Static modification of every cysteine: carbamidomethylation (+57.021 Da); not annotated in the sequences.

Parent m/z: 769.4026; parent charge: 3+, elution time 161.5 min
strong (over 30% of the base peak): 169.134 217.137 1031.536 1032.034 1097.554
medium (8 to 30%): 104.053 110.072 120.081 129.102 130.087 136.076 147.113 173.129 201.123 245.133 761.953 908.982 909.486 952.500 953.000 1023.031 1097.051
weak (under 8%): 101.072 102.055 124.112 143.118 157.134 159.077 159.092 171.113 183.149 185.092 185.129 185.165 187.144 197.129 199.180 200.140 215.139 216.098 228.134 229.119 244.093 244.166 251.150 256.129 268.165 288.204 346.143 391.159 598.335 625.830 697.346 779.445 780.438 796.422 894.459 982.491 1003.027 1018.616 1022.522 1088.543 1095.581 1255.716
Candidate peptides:
1. IMGTSPLQIDRAEDRSIFSAV	0.90
Modifications: none
Calculated monoisotopic mass: 2305.1736 Da
Intensity explained: 58%
Protein's organism: Homo sapiens
Observed mass: 2305.186 Da
Assigned peaks:
  101.072 imm(Q)
  102.055 imm(E)
  104.053 imm(M)
  120.081 imm(F)
  171.113 y2-H2O
  217.137 a2
  245.133 b2
  625.830 y11 2+
  779.445 y7
  894.459 y8
  908.982 y16 2+
  909.486 y16 2+ iso1
  952.500 y17 2+
  953.000 y17 2+ iso1
  1003.027 y18 2+
  1022.522 y19-H2O 2+
  1023.031 y19-NH3 2+
  1031.536 y19 2+
  1032.034 y19 2+ iso1
  1088.543 y20-NH3 2+
  1097.051 y20 2+
  1097.554 y20 2+ iso1

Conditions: Source species: Homo sapiens. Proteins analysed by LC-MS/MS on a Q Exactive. Recorded for this sample: method: Q Exactive, LC-MS/MS. Frag. method: HCD.